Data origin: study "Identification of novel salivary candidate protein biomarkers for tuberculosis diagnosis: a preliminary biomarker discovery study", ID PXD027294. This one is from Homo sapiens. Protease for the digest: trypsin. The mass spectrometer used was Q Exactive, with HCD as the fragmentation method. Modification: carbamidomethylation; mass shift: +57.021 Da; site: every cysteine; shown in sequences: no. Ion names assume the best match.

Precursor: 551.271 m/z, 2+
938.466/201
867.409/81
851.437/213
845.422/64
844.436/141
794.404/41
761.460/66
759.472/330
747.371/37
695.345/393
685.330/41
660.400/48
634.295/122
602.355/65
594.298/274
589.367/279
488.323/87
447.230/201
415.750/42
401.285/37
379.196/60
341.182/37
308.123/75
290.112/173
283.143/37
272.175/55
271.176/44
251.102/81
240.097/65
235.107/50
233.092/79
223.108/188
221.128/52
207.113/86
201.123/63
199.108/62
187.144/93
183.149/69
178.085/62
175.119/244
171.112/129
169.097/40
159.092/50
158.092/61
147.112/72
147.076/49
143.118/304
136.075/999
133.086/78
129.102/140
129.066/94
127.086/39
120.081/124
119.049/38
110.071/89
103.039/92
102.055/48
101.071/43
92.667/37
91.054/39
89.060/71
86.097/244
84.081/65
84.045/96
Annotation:
175.119 → y1 +R
634.295 → y5
747.371 → y6 +L
844.436 → y7 +P
158.092 → y1-17
240.097 → b2-18
102.055 → a1
84.045 → immonium E-18
86.097 → immonium L/I
101.071 → immonium Q
Possible identities:
1. EQPLGLECR (0.80)
Neutral mass: 1100.527 Da